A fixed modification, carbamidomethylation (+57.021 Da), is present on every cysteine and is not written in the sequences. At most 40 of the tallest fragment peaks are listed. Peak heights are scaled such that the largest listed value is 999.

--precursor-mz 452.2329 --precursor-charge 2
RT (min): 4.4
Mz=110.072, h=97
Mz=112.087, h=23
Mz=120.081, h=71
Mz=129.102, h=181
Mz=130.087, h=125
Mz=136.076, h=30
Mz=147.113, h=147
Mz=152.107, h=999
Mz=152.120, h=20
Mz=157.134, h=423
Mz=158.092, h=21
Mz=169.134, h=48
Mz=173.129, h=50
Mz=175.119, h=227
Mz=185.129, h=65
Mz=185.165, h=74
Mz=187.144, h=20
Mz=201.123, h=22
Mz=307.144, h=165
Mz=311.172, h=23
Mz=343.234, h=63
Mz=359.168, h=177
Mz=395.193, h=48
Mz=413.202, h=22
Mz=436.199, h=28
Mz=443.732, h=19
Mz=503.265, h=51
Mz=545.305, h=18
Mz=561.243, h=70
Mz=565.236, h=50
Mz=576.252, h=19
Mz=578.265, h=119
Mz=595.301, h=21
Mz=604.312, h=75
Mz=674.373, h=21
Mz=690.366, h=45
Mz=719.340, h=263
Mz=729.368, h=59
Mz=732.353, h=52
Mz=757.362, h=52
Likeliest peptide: AIDTK[Crotonyl]CK
How sure: very high
Mods: crotonylation on K5; Molecular formula: C38H66N10O13S; Theoretical neutral mass: 902.4532 Da; Intensity explained: 39%; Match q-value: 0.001; Source protein: Small ribosomal subunit protein uS4 (rpsD, P0A7W0); Taxon: Escherichia coli; Precursor neutral mass: 902.451 Da; Order not shown by the fragments: A1-I2
Peak annotations: y_1 at 147.113, y_2 at 307.144, y_3 at 503.265, y_4 at 604.312, y_5 at 719.340, b_2 at 185.129, b_6 at 757.362, y_1-H2O at 129.102, y_1-NH3 at 130.087, a_2 at 157.134, internal DTK[Crotonyl]-H2O at 395.193, internal DTK[Crotonyl] at 413.202

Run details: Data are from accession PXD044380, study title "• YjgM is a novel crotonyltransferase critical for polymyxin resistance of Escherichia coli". In terms of species, the sample is from Escherichia coli. enzyme=trypsin. Instrument: Q Exactive (fragmentation by HCD).